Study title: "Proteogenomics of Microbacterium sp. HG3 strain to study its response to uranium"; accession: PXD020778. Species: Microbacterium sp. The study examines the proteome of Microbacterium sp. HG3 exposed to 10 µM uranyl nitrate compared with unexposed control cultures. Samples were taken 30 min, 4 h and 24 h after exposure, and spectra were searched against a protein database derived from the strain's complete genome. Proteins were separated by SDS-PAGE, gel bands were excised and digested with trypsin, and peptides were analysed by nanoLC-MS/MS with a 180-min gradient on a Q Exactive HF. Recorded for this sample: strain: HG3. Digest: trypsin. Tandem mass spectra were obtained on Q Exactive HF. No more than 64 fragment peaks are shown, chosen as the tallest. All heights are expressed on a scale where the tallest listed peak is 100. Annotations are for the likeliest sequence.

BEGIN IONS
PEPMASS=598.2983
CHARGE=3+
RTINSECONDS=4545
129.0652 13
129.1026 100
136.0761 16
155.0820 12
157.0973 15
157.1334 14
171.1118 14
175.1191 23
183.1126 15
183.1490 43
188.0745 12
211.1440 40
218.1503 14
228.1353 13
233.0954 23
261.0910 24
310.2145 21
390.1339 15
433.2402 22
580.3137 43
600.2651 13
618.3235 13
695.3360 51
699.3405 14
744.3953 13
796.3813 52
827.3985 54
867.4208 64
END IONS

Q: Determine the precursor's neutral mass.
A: It is 1791.873 Da, since (m/z − 1.00728) × 3 gives that value.

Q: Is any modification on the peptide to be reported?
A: None to report.

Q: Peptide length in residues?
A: The peptide has 17 residues.

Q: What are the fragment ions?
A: 218.1503 = y2 +AK, 433.2402 = y4 +SQ, 580.3137 = y5 +F, 695.3360 = y6 +D, 796.3813 = y7 +T, 867.4208 = y8 +A, 261.0910 = b2 +ME, 390.1339 = b3 +E, 600.2651 = b5 +PI, 699.3405 = b6 +V, 827.3985 = b8 +AG, 129.1026 = y1-H2O, 233.0954 = a2, 129.0652 = int(AG), 157.0973 = int(GV), 171.1118 = int(VA), 183.1490 = int(PI-CO), 211.1440 = int(PI), 228.1353 = int(VAG), 310.2145 = int(PIV)

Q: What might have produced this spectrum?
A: MEEPIVAGVATDFSQAK - 0.99

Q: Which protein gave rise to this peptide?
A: Aspartate kinase (NMQ05_13965, A0ACD4B3Z8, Microbacterium maritypicum), residues 257 to 273.

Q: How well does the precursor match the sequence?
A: The expected m/z is 598.2977, making the error +1.0 ppm.